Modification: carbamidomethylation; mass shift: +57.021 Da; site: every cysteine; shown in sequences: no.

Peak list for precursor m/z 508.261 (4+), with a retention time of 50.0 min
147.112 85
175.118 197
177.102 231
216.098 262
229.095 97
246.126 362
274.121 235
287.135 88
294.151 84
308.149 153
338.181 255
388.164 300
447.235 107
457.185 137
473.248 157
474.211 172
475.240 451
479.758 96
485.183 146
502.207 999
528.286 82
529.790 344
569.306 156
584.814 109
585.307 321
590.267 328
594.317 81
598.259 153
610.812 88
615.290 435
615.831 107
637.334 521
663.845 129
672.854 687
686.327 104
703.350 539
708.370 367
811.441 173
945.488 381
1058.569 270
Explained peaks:
175.118  y1 +R
338.181  y2 +Y
475.240  y3 +H
590.267  y4 +D
703.350  y5 +L
945.488  y6 +K(gg)
473.248  y6²⁺
1058.569  y7 +L
529.790  y7²⁺
637.334  y9²⁺ +SQ
672.854  y10²⁺ +A
708.370  y11²⁺ +A
274.121  b2 +CL
388.164  b3 +N
502.207  b4 +N
615.290  b5 +L
686.327  b6 +A
584.814  y8-H2O²⁺
585.307  y8-NH3²⁺
663.845  y10-H2O²⁺
485.183  b4-NH3
598.259  b5-NH3
246.126  a2
474.211  a4
216.098  int(SQ)
287.135  int(ASQ)
Shortlist:
1. CLNNLAASQLK(gg)LDHYR, probability 99%
PTMs: a diglycine remnant of ubiquitin on K11; Bonds covered: 13 of 15; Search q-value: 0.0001; Protein's organism: Mus musculus; Order taken from the database: C1-L2, S8-Q9

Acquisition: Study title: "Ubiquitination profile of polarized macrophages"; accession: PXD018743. The origin of the sample is Mus musculus. The sample: material: macrophages; treatment: lipopolysaccharide; extract: K-ε-GG ubiquitin remnant peptide enrichment. Cleavage enzyme: trypsin. Acquired on Q Exactive with HCD.